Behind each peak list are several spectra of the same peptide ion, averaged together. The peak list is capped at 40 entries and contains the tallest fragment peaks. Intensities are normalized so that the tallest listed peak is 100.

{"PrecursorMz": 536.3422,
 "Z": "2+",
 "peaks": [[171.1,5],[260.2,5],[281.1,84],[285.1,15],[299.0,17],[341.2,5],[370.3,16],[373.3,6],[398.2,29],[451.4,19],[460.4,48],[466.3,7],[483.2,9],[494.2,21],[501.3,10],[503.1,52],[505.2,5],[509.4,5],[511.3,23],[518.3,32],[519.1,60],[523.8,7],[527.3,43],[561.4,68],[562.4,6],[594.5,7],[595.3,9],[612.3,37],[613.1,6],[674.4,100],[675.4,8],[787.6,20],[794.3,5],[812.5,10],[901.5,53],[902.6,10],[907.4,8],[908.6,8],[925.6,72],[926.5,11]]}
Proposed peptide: GINLITSLIK
Chance of being right: 99%
Other possibilities: nothing close
Mods: none; Elemental formula: C49H90N12O14; Monoisotopic mass: 1070.6699 Da; Protein match: Uncharacterized protein C11D3.15 (SPAC11D3.15, Q10094); Taxon: Schizosaccharomyces pombe; Stretches of unproven order: G1-I2
Peaks accounted for: 171.1 b2, 260.2 y2, 281.1 y5²⁺, 285.1 b3, 370.3 a4, 373.3 y3, 398.2 b4, 451.4 y8²⁺, 460.4 y4, 494.2 b5-NH3, 511.3 b5, 527.3 precursor-H2O²⁺, 561.4 y5, 562.4 y5 13C, 595.3 b6-NH3, 612.3 b6, 674.4 y6, 675.4 y6 13C, 787.6 y7, 812.5 b8, 901.5 y8, 902.6 y8 13C, 907.4 b9-H2O, 908.6 b9-NH3, 925.6 b9, 926.5 b9 13C

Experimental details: The biological source of the sample is Schizosaccharomyces pombe. Acquired with CID fragmentation. Fragment masses are of low resolution, good to about 0.5 m/z.